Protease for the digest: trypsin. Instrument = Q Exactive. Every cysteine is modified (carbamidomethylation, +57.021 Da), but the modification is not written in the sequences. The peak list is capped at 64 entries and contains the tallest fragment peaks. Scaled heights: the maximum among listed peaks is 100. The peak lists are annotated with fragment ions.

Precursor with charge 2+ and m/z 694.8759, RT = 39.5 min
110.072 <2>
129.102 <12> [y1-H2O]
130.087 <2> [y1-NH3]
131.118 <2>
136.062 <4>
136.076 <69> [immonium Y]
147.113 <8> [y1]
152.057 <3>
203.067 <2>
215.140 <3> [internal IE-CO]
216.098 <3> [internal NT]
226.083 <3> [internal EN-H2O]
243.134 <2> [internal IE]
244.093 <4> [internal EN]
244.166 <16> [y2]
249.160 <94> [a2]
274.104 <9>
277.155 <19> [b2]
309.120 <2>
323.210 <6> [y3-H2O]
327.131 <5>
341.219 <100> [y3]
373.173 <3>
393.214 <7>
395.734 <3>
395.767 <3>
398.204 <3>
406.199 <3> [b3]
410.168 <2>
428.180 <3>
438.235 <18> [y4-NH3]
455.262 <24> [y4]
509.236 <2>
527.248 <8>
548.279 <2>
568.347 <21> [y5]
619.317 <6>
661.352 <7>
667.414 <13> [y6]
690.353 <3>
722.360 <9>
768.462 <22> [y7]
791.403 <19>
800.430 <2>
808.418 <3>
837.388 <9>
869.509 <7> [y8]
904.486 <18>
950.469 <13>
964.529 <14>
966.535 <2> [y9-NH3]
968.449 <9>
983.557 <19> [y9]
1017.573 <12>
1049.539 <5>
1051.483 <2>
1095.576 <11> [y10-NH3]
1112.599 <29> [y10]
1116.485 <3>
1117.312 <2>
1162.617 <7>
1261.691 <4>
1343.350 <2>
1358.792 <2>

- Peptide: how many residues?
  Peptide length = 12 residues.

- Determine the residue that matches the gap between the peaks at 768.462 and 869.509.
  A gap of 101.047 fits threonine (T), residue mass 101.048.

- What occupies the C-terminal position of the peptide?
  It is lysine (K).

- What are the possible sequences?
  {"YIENTTVINPPK": 0.99}
Likely also present: SDAVLITAAGTSQR/2 at m/z 695.37, with b2 203.07, b3 274.10, b4 373.17, y5 548.28, y6 619.32, y7 690.35, y8 791.40, y9 904.49, y10 1017.57